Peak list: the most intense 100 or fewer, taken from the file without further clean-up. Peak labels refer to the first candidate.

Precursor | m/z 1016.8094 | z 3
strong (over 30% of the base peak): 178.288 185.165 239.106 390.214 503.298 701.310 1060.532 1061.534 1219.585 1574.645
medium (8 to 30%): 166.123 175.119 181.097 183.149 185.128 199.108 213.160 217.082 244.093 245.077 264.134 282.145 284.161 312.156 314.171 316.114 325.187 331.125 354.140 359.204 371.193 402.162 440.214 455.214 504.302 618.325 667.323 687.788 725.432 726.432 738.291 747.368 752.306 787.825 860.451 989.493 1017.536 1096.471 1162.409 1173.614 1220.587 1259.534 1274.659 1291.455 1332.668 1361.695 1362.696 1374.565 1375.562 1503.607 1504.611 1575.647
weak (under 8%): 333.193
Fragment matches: 185.13 is int AL; 185.17 is a2; 213.16 is b2; 217.08 is int DE-CO; 245.08 is int DE; 314.17 is int EAL; 316.11 is int DEA; 333.19 is y2; 390.21 is y3; 503.30 is y4; 504.30 is y4 13C; 618.33 is y5; 667.32 is b6; 687.79 is b12++; 747.37 is y6; 752.31 is b13++; 787.83 is b14++; 860.45 is y7; 989.49 is y8; 1060.53 is y9; 1061.53 is y9 13C; 1096.47 is b10; 1173.61 is y10; 1259.53 is b11; 1274.66 is y11; 1361.70 is y12; 1362.70 is y12 13C; 1374.57 is b12; 1375.56 is b12 13C; 1503.61 is b13; 1504.61 is b13 13C; 1574.65 is b14; 1575.65 is b14 13C
Sequences that fit: {"VIMEGHQGDEYDEALSTLAELEDIGWK": 0.99}
PTMs: none; Protein match: Magnesium transport protein CorA (corA, P0ABI6); Position in protein: 161-187; Protein's organism: Escherichia coli; Neutral mass: 3047.406 Da

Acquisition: The sample was sourced from Escherichia coli. Anti-FLAG pulldown with TEV elution; sulfo-SDA crosslinking (50-1000 µM) with UV stimulation at 365 nm; LysC/trypsin digestion; Superdex peptide SEC fractionation; nanoLC on 50 cm EASY-Spray C18; Orbitrap Fusion Lumos DDA with HCD; xiSEARCH. Sample details: run type: fraction series; strain: K12; material: affinity pull-down eluate from cell lysate; genotype: SPA-tagged nusG; treatment: anti-FLAG pull-down, bait NusG; extract: sulfo-SDA crosslinked tryptic peptides, peptide size exclusion fraction; fraction: SEC fraction 07. Digestion protease: trypsin. Spectra from Orbitrap Fusion Lumos.